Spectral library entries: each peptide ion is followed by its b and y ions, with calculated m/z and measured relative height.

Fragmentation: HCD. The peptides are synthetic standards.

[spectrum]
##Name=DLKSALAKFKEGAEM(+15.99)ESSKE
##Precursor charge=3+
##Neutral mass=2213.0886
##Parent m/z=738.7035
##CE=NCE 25
929.449, 1.000 y17^2;
885.933, 0.260 y16^2;
993.496, 0.220 y18^2;
850.414, 0.210 y15^2;
148.060, 0.200 y1;
616.356, 0.180 b11^2;
969.977, 0.170 b18^2;
983.399, 0.170 y9;
793.872, 0.150 y14^2;
551.835, 0.140 b10^2;
1034.025, 0.140 b19^2;
694.306, 0.110 y12^2;
926.461, 0.110 b17^2;
229.118, 0.100 b2;
628.366, 0.100 b6;
882.945, 0.100 b16^2;
276.155, 0.090 y2;
699.404, 0.090 b7;
444.245, 0.080 b4;
758.353, 0.080 y13^2;
827.499, 0.080 b8;
357.213, 0.070 b3;
363.187, 0.070 y3;
450.219, 0.070 y4;
744.906, 0.070 b14^2;
1112.441, 0.070 y10;
620.772, 0.060 y11^2;
680.385, 0.060 b13^2;
515.282, 0.050 b5;
818.424, 0.050 b15^2

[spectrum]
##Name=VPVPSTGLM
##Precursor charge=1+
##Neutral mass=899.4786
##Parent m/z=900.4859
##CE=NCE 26
605.296, 1.000 y6;
751.435, 0.150 b8;
801.417, 0.070 y8;
704.365, 0.060 y7;
581.329, 0.040 b6;
638.351, 0.040 b7;
197.128, 0.030 b2;
296.197, 0.030 b3;
421.212, 0.030 y4;
480.282, 0.030 b5;
393.250, 0.020 b4

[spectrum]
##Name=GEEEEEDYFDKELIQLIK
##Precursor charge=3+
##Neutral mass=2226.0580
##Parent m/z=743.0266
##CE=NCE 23
1021.004, 1.000 y16^2;
187.071, 0.720 b2;
956.483, 0.710 y15^2;
891.962, 0.620 y14^2;
827.440, 0.370 y13^2;
614.424, 0.210 y5;
316.114, 0.200 b3;
762.919, 0.170 y12^2;
445.157, 0.120 b4;
623.874, 0.100 y10^2;
501.340, 0.090 y4;
705.406, 0.090 y11^2;
147.113, 0.080 y1;
727.508, 0.080 y6;
574.199, 0.070 b5;
550.340, 0.060 y9^2;
750.786, 0.060 b12^2;
807.328, 0.060 b13^2;
260.197, 0.040 y2;
373.281, 0.040 y3;
492.826, 0.030 y8^2;
703.242, 0.030 b6;
856.550, 0.030 y7;
863.870, 0.030 b14^2;
984.441, 0.030 b16^2;
818.269, 0.020 b7;
981.332, 0.020 b8;
307.715, 0.010 y5^2;
364.257, 0.010 y6^2

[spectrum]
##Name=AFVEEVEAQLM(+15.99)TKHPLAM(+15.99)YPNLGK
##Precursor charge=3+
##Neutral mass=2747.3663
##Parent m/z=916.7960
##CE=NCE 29
219.113, 1.000 b2;
1119.587, 0.559 y10;
1037.527, 0.458 y18^2;
1216.585, 0.407 b21^2;
318.181, 0.390 b3;
528.314, 0.390 y5;
973.005, 0.305 y17^2;
576.266, 0.288 b5;
1216.103, 0.288 y21^2;
1087.061, 0.271 y19^2;
447.224, 0.220 b4;
1151.582, 0.220 y20^2;
204.134, 0.169 y2;
873.458, 0.169 y15^2;
937.487, 0.169 y16^2;
560.297, 0.136 y10^2;
675.335, 0.136 b6;
1256.646, 0.136 y11;
909.450, 0.119 y8;
1265.638, 0.119 y22^2;
317.218, 0.102 y3;
691.377, 0.102 y6;
816.915, 0.102 y14^2;
838.413, 0.102 y7;
804.377, 0.085 b7;
875.415, 0.085 b8;
1111.037, 0.085 b19^2;
147.113, 0.068 y1;
1029.505, 0.068 b18^2;
628.826, 0.051 y11^2;
743.398, 0.051 y13^2;
431.261, 0.034 y4;
920.469, 0.034 b16^2;
1003.473, 0.034 b9;
955.988, 0.017 b17^2

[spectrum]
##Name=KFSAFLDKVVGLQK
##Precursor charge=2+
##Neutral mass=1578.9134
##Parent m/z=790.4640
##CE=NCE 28
726.417, 1.000 y13^2;
445.277, 0.782 y4;
652.882, 0.782 y12^2;
1305.757, 0.616 b12;
886.536, 0.603 y8;
999.620, 0.603 y9;
1304.757, 0.603 y12;
771.509, 0.551 y7;
544.345, 0.539 y5;
717.411, 0.526 b13^2;
275.171, 0.462 y2;
1146.688, 0.436 y10;
809.419, 0.423 b7;
653.382, 0.410 b12^2;
581.308, 0.359 b5;
694.392, 0.359 b6;
276.171, 0.346 b2;
1135.651, 0.346 b10;
1036.583, 0.295 b9;
643.414, 0.256 y6;
147.113, 0.244 y1;
434.240, 0.244 b4;
1217.725, 0.244 y11;
937.514, 0.180 b8;
363.203, 0.154 b3;
388.255, 0.154 y3;
573.848, 0.141 y10^2;
609.366, 0.115 y11^2;
1451.826, 0.115 y13;
1192.672, 0.090 b11;
1433.815, 0.051 b13;
596.840, 0.038 b11^2

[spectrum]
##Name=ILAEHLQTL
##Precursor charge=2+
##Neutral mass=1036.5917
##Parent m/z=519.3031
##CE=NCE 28
811.431, 1.000 y7;
227.175, 0.530 b2;
233.150, 0.440 y2;
924.515, 0.370 y8;
805.457, 0.310 b7;
564.314, 0.170 b5;
132.102, 0.160 y1;
906.504, 0.160 b8;
677.398, 0.140 b6;
611.351, 0.130 y5;
453.756, 0.100 b8^2;
403.232, 0.070 b7^2;
740.394, 0.060 y6;
298.213, 0.040 b3;
361.208, 0.030 y3;
462.761, 0.020 y8^2;
474.292, 0.020 y4

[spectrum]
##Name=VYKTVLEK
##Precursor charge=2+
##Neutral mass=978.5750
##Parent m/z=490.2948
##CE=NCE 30
717.451, 1.000 y6;
589.356, 0.550 y5;
440.761, 0.400 y7^2;
880.514, 0.380 y7;
147.113, 0.170 y1;
359.229, 0.170 y6^2;
263.139, 0.140 b2;
389.239, 0.130 y3;
276.155, 0.090 y2;
488.308, 0.080 y4;
492.282, 0.040 b4;
704.434, 0.030 b6;
833.477, 0.030 b7;
591.350, 0.020 b5

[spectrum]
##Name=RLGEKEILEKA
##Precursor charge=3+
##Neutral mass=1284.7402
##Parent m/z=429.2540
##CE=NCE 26
456.257, 1.000 b4;
357.201, 0.890 b6^2;
460.277, 0.860 y4;
584.352, 0.760 b5;
573.361, 0.710 y5;
413.743, 0.640 b7^2;
218.150, 0.470 y2;
713.394, 0.410 b6;
702.403, 0.390 y6;
347.193, 0.350 y3;
534.806, 0.350 b9^2;
598.854, 0.310 b10^2;
470.285, 0.240 b8^2;
327.214, 0.190 b3;
415.753, 0.120 y7^2;
270.192, 0.110 b2;
826.478, 0.110 b7;
292.679, 0.090 b5^2;
287.184, 0.080 y5^2;
1068.605, 0.080 b9;
230.642, 0.060 y4^2;
939.562, 0.060 b8;
351.705, 0.040 y6^2;
565.327, 0.020 y10^2

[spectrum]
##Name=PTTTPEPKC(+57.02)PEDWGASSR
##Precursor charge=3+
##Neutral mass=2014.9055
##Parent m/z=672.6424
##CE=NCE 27
808.362, 1.000 y14^2;
909.410, 0.527 y16^2;
695.314, 0.484 y12^2;
959.934, 0.237 y17^2;
1004.443, 0.226 y9;
199.108, 0.215 b2;
858.886, 0.215 y15^2;
663.321, 0.194 y6;
401.203, 0.183 b4;
477.242, 0.118 y5;
502.725, 0.108 y9^2;
677.303, 0.108 b12^2;
582.741, 0.086 y10^2;
627.298, 0.086 b6;
778.348, 0.075 y7;
506.742, 0.065 b9^2;
1164.474, 0.065 y10;
300.155, 0.054 b3;
852.446, 0.043 b8;
770.343, 0.032 b13^2;
907.390, 0.032 y8;
1012.477, 0.032 b9;
420.220, 0.021 y4;
619.790, 0.021 b11^2;
759.836, 0.021 y13^2;
1389.622, 0.021 y12

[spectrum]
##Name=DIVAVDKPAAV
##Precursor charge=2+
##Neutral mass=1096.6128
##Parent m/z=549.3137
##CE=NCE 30
229.118, 1.000 b2;
770.441, 0.830 y8;
699.404, 0.560 y7;
328.187, 0.470 b3;
600.335, 0.370 y6;
869.509, 0.370 y9;
357.213, 0.340 y4;
399.224, 0.300 b4;
485.308, 0.120 y5;
118.086, 0.100 y1;
189.123, 0.060 y2;
435.258, 0.050 y9^2;
350.205, 0.040 y7^2;
909.504, 0.040 b9;
498.292, 0.030 b5;
980.541, 0.030 b10

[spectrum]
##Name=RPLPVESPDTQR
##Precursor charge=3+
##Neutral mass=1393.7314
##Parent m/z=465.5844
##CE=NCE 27
308.656, 1.000 y5^2;
616.305, 0.910 y5;
367.245, 0.730 b3;
563.366, 0.600 b5;
692.409, 0.590 b6;
703.337, 0.440 y6;
232.653, 0.390 b4^2;
519.252, 0.310 y4;
352.172, 0.290 y6^2;
404.225, 0.260 y3;
779.441, 0.260 b7;
832.380, 0.200 y7;
254.161, 0.160 b2;
346.708, 0.090 b6^2;
390.224, 0.080 b7^2;
175.119, 0.050 y1;
282.187, 0.030 b5^2;
303.178, 0.030 y2;
464.298, 0.020 b4;
514.754, 0.020 y9^2;
931.448, 0.020 y8

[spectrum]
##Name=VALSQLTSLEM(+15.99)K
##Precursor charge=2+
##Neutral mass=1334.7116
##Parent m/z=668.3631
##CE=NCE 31
171.113, 1.000 b2;
724.355, 0.900 y6;
1052.529, 0.800 y9;
837.439, 0.680 y7;
623.307, 0.450 y5;
284.197, 0.310 b3;
294.148, 0.300 y2;
965.497, 0.260 y8;
1165.613, 0.230 y10;
423.191, 0.200 y3;
536.275, 0.180 y4;
371.229, 0.130 b4;
499.287, 0.120 b5;
147.113, 0.080 y1;
1236.650, 0.080 y11;
612.372, 0.070 b6;
483.252, 0.060 y8^2;
583.310, 0.060 y10^2;
526.768, 0.050 y9^2;
362.681, 0.020 y6^2;
618.829, 0.020 y11^2;
713.419, 0.020 b7

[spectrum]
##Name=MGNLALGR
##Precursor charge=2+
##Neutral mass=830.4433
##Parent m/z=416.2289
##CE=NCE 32
416.262, 1.000 y4;
700.410, 0.790 y7;
303.112, 0.320 b3;
529.346, 0.300 y5;
345.224, 0.290 y3;
643.389, 0.280 y6;
189.069, 0.180 b2;
175.119, 0.170 y1;
232.140, 0.130 y2;
416.196, 0.060 b4

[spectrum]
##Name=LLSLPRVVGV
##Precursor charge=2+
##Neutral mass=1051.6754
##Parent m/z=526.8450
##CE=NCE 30
826.515, 1.000 y8;
626.398, 0.520 y6;
227.175, 0.290 b2;
314.207, 0.140 b3;
739.482, 0.090 y7;
939.599, 0.080 y9;
175.108, 0.060 y2;
878.582, 0.050 b8;
313.703, 0.040 y6^2;
118.086, 0.030 y1;
779.514, 0.020 b7;
935.604, 0.010 b9